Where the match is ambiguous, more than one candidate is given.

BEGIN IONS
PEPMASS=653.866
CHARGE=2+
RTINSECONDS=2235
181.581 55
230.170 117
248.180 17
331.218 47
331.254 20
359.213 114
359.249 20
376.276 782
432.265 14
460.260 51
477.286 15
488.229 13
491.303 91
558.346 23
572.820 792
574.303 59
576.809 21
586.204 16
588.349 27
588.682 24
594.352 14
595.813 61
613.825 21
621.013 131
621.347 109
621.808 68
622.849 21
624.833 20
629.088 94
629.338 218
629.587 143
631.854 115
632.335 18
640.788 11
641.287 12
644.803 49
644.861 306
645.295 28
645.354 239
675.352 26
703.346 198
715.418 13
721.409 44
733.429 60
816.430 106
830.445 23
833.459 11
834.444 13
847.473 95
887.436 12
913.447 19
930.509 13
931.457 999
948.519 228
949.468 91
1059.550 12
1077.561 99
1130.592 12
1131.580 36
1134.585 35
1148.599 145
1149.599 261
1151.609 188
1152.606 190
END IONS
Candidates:
1) [TMT6plex]-ETNELDK[TMT6plex] (confidence 98%)
Modified residues: a TMT 6/10/11-plex tag on the N-terminus and a TMT 6/10/11-plex tag on K7; Molecular formula: C50[13C]8H97N11[15N]2O20; Theoretical neutral mass: 1305.7182 Da; Intensity explained: 52%; Cleavages seen: 6 of 6; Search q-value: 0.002; Protein's organism: Plasmodium falciparum
Fragment matches: 931.46 -> b6+, 376.28 -> y1+, 644.86 -> parent-H2O++, 645.35 -> parent-NH3++, 948.52 -> y6+, 703.35 -> b4+, 230.17 -> cleaved tag, 359.21 -> b1+, 816.43 -> b5+, 847.47 -> y5+, 491.30 -> y2+, 733.43 -> y4+, 574.30 -> b3+, 460.26 -> b2+, 331.22 -> a1+, 675.35 -> a4+, 830.45 -> y5-NH3+, 359.25 -> y1-NH3+, 913.45 -> b6-H2O+, 432.27 -> a2+, 715.42 -> y4-H2O+, 930.51 -> y6-H2O+

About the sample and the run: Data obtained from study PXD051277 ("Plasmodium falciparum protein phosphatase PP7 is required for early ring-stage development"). Origin (species): Plasmodium falciparum 3D7. Experimental condition: strain: 3D7 DiCre PP7-HA:loxP; material: schizonts (saponin-lysed parasite pellet); medium: RPMI 1640 with Albumax II in human erythrocytes; extract: SMOAC phosphopeptide enrichment, basic reversed-phase fractionation; tmt channels: vehicle (DMSO) vs rapamycin-induced PP7 disruption, 5 each; fraction: fraction 4. The proteins had been digested by trypsin. The instrument was Orbitrap Eclipse, and the fragmentation method was CID.